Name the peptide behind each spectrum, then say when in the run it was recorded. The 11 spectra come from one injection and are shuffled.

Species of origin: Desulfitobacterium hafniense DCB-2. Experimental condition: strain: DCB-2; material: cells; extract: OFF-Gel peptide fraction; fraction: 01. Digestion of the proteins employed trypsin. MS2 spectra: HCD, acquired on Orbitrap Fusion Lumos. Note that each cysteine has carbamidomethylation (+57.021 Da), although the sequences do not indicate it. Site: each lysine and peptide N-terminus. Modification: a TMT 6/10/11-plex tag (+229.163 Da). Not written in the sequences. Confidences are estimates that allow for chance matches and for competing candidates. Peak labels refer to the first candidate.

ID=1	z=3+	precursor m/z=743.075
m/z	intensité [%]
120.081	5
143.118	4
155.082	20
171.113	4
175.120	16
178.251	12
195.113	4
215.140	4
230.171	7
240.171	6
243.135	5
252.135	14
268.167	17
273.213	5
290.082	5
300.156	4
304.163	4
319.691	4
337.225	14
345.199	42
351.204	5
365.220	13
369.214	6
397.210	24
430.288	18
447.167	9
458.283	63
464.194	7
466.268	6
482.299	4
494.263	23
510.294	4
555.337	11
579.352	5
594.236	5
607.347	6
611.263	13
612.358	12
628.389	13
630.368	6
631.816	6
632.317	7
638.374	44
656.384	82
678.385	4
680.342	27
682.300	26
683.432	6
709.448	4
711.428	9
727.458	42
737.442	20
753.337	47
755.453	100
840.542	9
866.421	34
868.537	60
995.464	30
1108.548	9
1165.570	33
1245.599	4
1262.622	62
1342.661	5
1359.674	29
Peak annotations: y1 175.120, y2 304.163, y3 464.194, y4 611.263, y5 682.300, y6 753.337, y7 866.421, y8 995.464, y9 1108.548, y10 1165.570, y11 1262.622, y11++ 631.816, y12 1359.674, y12++ 680.342, b1 345.199, b2 458.283, b3 555.337, b4 656.384, b5 755.453, b6 868.537, y3-NH3 447.167, y4-NH3 594.236, y11-NH3 1245.599, y12-NH3 1342.661, b4-H2O 638.374, b5-H2O 737.442, a2 430.288, a4 628.389, a5 727.458, a6 840.542, internal GL-CO 143.118, internal PG 155.082, internal GL 171.113, internal PP 195.113, internal LE-CO 215.140, internal LE 243.135, internal PPG 252.135, internal PGL 268.167, internal CE 290.082, internal GLE 300.156, internal LPPG 365.220, internal PGLE 397.210, internal PPGLE 494.263, internal PGLEI 510.294, internal PPGLEI 607.347, immonium F 120.081, whole tag 230.171, y11++ isotope 632.317
Top candidate: DLPTVLPPGLEIAAFCER [0.99]
RT (min): 121.1

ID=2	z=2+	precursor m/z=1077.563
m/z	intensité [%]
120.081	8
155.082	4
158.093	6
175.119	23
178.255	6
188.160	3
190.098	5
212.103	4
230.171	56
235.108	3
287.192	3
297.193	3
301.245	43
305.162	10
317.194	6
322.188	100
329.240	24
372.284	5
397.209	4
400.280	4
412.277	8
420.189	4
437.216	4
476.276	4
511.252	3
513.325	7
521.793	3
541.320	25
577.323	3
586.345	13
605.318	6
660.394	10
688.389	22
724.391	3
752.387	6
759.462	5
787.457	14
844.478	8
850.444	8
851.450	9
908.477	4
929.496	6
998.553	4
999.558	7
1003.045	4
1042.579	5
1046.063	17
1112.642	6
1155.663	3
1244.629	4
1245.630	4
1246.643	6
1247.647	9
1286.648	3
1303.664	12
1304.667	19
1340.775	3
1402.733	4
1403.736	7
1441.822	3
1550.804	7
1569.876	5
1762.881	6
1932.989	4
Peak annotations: y1 175.119, y2 322.188, y3 437.216, y7 850.444, y11 1246.643, y12 1303.664, y13 1402.733, b1 329.240, b2 476.276, b3 605.318, b4 752.387, b5 851.450, b6 908.477, b10 1304.667, y1-NH3 158.093, y2-NH3 305.162, y3-NH3 420.189, b2-CH4SO 412.277, b3-CH4SO 541.320, b4-CH4SO 688.389, b5-CH4SO 787.457, b6-CH4SO 844.478, b8-CH4SO 998.553, a1 301.245, a3 577.323, a4 724.391, internal GP 155.082, internal GPG 212.103, internal PGIE 397.209, internal PGIEN 511.252, immonium F 120.081, whole tag 230.171, y11 isotope 1247.647
Top candidate: VM(+15.99)EFVGPGIENLSVDFR [0.99]
RT (min): 111.0

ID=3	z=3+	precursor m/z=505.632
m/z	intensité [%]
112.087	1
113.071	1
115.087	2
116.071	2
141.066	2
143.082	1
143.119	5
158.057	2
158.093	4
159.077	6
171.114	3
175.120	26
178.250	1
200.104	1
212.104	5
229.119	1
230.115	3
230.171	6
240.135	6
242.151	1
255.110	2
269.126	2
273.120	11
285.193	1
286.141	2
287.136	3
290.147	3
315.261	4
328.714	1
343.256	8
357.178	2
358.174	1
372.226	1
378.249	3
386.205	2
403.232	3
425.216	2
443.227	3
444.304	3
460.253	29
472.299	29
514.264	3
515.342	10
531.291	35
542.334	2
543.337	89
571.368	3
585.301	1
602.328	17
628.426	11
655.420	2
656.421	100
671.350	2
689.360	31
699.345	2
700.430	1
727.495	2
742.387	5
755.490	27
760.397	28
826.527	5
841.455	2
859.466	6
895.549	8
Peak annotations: y1 175.120, y2 290.147, y3 403.232, y4 460.253, y5 531.291, y6 602.328, y7 689.360, y8 760.397, y9 859.466, b1 343.256, b2 472.299, b3 543.337, b4 656.421, b5 755.490, b6 826.527, y1-NH3 158.093, y2-NH3 273.120, y3-NH3 386.205, y4-NH3 443.227, y5-NH3 514.264, y6-NH3 585.301, y7-H2O 671.350, y8-H2O 742.387, y9-H2O 841.455, b7-H2O 895.549, a1 315.261, a2 444.304, a3 515.342, a4 628.426, a5 727.495, internal AA-CO 115.087, internal AS-H2O 141.066, internal AA 143.082, internal VA-CO 143.119, internal AS 159.077, internal VA 171.114, internal AAG 200.104, internal ASA-H2O 212.104, internal ID 229.119, internal ASA 230.115, internal AGI 242.151, internal GID 286.141, internal SAAG 287.136, internal AGID 357.178, immonium R-NH3 112.087, whole tag 230.171
Top candidate: IEAIVASAAGIDR [0.99]
RT (min): 104.8

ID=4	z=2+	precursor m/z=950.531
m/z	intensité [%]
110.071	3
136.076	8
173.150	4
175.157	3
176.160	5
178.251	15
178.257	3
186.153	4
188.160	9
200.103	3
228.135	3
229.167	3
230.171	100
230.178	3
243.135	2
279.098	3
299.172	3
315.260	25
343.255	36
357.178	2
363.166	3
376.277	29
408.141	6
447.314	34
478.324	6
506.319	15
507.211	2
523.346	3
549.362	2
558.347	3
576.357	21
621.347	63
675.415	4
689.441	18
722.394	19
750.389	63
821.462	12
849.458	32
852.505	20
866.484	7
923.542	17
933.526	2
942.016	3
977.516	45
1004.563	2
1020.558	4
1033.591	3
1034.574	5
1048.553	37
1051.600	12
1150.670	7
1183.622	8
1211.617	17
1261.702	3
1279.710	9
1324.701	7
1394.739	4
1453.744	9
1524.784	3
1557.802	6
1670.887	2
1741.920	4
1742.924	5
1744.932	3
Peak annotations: y1 376.277, y2 447.314, y3 576.357, y4 689.441, y5 852.505, y6 923.542, y7 1051.600, y8 1150.670, y9 1279.710, y10 1394.739, y11 1557.802, b1 343.255, b2 506.319, b3 621.347, b4 750.389, b5 849.458, b6 977.516, b7 1048.553, b8 1211.617, b9 1324.701, b10 1453.744, b11 1524.784, y3-H2O 558.347, y7-H2O 1033.591, y7-NH3 1034.574, y9-H2O 1261.702, a1 315.260, a2 478.324, a4 722.394, a5 821.462, a7 1020.558, a8 1183.622, precursor-NH3++ 942.016, internal QA 200.103, internal VQ 228.135, internal LE 243.135, internal YD 279.098, internal VQA 299.172, internal EVQ 357.178, internal QAY 363.166, internal YDE 408.141, internal YDEV 507.211, immonium Y 136.076, whole tag 230.171
Top candidate: LYDEVQAYLEAK [0.99]
RT (min): 112.5

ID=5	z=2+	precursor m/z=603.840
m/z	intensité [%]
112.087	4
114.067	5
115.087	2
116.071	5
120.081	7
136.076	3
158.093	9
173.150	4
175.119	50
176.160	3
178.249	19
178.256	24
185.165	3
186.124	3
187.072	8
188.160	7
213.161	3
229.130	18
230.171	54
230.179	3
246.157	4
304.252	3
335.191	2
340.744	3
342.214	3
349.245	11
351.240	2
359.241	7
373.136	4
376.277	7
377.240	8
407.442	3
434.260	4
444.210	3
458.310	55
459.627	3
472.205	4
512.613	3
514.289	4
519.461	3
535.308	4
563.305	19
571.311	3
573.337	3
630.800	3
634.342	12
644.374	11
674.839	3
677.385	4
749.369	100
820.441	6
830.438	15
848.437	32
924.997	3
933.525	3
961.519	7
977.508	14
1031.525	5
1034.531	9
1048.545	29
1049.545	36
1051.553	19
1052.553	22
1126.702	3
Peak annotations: y1 175.119, y2 246.157, y3 359.241, y4 458.310, y5 573.337, y6 644.374, y8 830.438, b1 377.240, b2 434.260, b3 563.305, b4 634.342, b5 749.369, b6 848.437, b7 961.519, y1-NH3 158.093, y2-NH3 229.130, y3-NH3 342.214, a1 349.245, a3 535.308, a6 820.441, a7 933.525, internal VL-CO 185.165, internal GE 187.072, internal VL 213.161, internal GEAD 373.136, immonium R-NH3 112.087, immonium F 120.081, whole tag 230.171
Top candidate: FGEADVLAR [0.99]
RT (min): 80.7

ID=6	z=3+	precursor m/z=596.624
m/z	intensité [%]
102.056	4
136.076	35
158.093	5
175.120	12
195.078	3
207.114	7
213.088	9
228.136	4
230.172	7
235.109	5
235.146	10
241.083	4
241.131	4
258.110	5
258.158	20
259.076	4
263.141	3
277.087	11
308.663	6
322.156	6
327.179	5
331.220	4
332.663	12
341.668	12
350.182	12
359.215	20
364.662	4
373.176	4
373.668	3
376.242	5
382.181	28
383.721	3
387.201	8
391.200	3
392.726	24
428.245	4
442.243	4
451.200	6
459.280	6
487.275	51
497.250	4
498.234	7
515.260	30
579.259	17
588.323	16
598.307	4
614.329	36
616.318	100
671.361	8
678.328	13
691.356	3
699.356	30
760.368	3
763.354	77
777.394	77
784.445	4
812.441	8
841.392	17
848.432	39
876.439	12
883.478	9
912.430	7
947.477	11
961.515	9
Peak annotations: y1 175.120, y2 322.156, y3 451.200, y4 579.259, y5 678.328, y6 841.392, y7 912.430, b1 359.215, b2 487.275, b3 616.318, b4 763.354, b5 876.439, b6 947.477, y1-NH3 158.093, y2-CH4SO 258.158, y3-CH4SO 387.201, y4-CH4SO 515.260, y5-CH4SO 614.329, y6-CH4SO 777.394, y7-CH4SO 848.432, y8-CH4SO 961.515, b3-H2O 598.307, b4-CH4SO 699.356, b5-CH4SO 812.441, b6-CH4SO 883.478, a1 331.220, a2 459.280, a3 588.323, internal AY-CO 207.114, internal VQ 228.136, internal AY 235.109, internal YV-CO 235.146, internal QE 258.110, internal EM(+15.99)-H2O 259.076, internal YV 263.141, internal EM(+15.99) 277.087, internal YVQ 391.200, immonium E 102.056, immonium Y 136.076, whole tag 230.172
Top candidate: EQEM(+15.99)IAYVQEM(+15.99)R [0.99]
RT (min): 66.2

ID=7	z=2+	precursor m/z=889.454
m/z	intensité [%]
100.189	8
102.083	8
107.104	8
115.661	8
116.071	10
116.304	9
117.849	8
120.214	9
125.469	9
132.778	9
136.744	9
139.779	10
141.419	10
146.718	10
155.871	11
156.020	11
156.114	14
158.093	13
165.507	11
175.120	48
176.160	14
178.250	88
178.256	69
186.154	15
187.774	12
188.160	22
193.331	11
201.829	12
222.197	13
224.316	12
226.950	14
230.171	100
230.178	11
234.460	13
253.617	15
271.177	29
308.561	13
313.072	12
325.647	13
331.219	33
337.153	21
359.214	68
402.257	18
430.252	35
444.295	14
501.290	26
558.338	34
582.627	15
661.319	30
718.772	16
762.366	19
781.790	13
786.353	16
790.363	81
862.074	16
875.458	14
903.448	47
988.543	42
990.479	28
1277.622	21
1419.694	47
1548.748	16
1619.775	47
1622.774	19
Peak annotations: y1 175.120, y4 444.295, y5 558.338, y8 875.458, y9 988.543, y11 1277.622, y13 1419.694, b1 359.214, b2 430.252, b3 501.290, b4 661.319, b5 790.363, b6 903.448, b7 990.479, y1-NH3 158.093, y2-NH3 271.177, a1 331.219, a2 402.257, a5 762.366, whole tag 230.171
Top candidate: EAACELSTENGVIR [0.99]
RT (min): 72.4

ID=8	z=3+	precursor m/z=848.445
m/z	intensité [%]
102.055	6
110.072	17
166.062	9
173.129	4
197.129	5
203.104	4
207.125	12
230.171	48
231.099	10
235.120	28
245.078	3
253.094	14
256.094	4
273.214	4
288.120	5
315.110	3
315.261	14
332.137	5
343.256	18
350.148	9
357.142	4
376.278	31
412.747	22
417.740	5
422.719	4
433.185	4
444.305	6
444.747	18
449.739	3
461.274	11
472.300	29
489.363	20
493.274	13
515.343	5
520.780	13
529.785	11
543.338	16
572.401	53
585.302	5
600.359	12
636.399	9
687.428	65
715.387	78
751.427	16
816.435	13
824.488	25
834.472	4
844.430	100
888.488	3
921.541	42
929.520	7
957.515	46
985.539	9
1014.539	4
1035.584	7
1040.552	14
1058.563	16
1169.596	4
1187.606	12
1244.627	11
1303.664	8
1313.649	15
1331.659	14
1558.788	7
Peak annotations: y1 376.278, y2 489.363, y3 636.399, y4 751.427, y5 888.488, y5++ 444.747, y6 985.539, y6++ 493.274, b1 343.256, b2 472.300, b3 543.338, b4 600.359, b5 715.387, b6 844.430, b7 957.515, b8 1058.563, b9 1187.606, b10 1244.627, b11 1331.659, b13 1558.788, y3-CH4SO 572.401, y4-CH4SO 687.428, y5-CH4SO 824.488, y5-CH4SO++ 412.747, y6-CH4SO 921.541, y6-CH4SO++ 461.274, y7-CH4SO 1035.584, b8-H2O 1040.552, b9-H2O 1169.596, b11-H2O 1313.649, a1 315.261, a2 444.305, a3 515.343, a6 816.435, a7 929.520, a11 1303.664, internal TE-CO 203.104, internal PH-CO 207.125, internal TE 231.099, internal PH 235.120, internal DE 245.078, internal HD 253.094, internal TEG 288.120, internal PHD 350.148, immonium E 102.055, immonium H 110.072, whole tag 230.171
Top candidate: IEAGDELTEGSINPHDM(+15.99)LK [0.99]
RT (min): 82.9

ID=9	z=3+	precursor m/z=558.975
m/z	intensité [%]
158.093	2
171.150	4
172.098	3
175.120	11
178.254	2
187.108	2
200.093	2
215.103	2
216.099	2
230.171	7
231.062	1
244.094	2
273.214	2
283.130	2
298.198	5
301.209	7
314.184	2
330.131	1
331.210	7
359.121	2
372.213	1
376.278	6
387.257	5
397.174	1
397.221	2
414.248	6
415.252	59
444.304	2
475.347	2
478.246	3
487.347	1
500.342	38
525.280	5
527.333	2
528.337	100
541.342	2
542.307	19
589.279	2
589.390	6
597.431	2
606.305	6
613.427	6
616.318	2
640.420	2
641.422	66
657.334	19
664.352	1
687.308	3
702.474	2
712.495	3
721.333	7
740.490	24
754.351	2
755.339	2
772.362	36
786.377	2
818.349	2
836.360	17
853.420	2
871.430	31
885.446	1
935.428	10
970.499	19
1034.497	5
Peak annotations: y1 175.120, y3 331.210, y4 478.246, y5 606.305, y6 721.333, y7 836.360, y8 935.428, y9 1034.497, b1 301.209, b2 415.252, b3 528.337, b4 641.422, b5 740.490, y1-NH3 158.093, y3-NH3 314.184, y4-CH4SO 414.248, y5-CH4SO 542.307, y5-NH3 589.279, y6-CH4SO 657.334, y7-CH4SO 772.362, y7-H2O 818.349, y8-CH4SO 871.430, y9-CH4SO 970.499, a1 273.214, a2 387.257, a3 500.342, a4 613.427, a5 712.495, internal VD-CO 187.108, internal VD 215.103, internal DQ-CO 216.099, internal DD 231.062, internal DQ 244.094, internal VDD 330.131, internal DDQ 359.121, whole tag 230.171
Top candidate: ANILVVDDQM(+15.99)GVR [0.99]
RT (min): 82.9

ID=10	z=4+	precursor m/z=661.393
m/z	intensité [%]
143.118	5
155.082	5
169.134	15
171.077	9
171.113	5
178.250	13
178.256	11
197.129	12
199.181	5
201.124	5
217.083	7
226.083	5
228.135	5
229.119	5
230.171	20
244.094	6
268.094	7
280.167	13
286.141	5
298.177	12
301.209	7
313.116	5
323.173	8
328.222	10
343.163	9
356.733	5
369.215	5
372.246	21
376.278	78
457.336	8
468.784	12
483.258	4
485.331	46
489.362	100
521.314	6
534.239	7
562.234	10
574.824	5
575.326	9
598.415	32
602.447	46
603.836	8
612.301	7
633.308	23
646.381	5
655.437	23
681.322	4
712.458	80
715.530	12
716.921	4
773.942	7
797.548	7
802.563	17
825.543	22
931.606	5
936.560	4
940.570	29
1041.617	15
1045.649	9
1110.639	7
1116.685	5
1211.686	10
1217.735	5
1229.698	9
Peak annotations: y1 376.278, y2 489.362, y3 602.447, y4 715.530, y5 802.563, y6 931.606, y7 1045.649, y8 1116.685, y9 1217.735, b1 301.209, b2 372.246, b3 485.331, b4 598.415, b5 655.437, b6 712.458, b7 825.543, b8 940.570, b9 1041.617, b11 1229.698, b10-H2O 1110.639, b11-H2O 1211.686, a3 457.336, a7 797.548, internal LG-CO 143.118, internal PV-CO 169.134, internal LG 171.113, internal PV 197.129, internal VT 201.124, internal DT 217.083, internal NE-H2O 226.083, internal LGG 228.135, internal LD 229.119, internal NE 244.094, internal TPV-H2O 280.167, internal GLD 286.141, internal TPV 298.177, internal GGLD 343.163, internal PVTA 369.215, internal PVTAN 483.258, internal PVTANE 612.301, whole tag 230.171
Top candidate: AAILGGLDTSTPVTANESLILK [0.99]
RT (min): 115.8

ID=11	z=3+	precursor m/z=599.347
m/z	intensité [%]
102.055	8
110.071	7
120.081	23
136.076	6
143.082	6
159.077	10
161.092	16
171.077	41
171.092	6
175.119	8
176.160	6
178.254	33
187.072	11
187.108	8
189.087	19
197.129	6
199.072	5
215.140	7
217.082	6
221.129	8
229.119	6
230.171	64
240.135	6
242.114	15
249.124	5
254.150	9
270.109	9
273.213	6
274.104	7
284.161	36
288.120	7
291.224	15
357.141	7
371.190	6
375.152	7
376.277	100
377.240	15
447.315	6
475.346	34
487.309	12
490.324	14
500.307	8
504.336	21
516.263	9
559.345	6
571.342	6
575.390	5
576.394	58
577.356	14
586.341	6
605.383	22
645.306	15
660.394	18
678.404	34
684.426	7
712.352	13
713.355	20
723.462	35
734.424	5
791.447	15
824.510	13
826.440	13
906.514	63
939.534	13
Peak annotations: y1 376.277, y2 504.336, y3 605.383, y4 734.424, y5 791.447, b1 377.240, b2 490.324, b3 577.356, b4 678.404, b6 906.514, y2-NH3 487.309, b3-H2O 559.345, b4-H2O 660.394, internal GET-H2O 270.109, internal GET 288.120, immonium E 102.055, immonium F 120.081, whole tag 230.171
Top candidate: FISTIDVGETQK [0.99]
RT (min): 94.1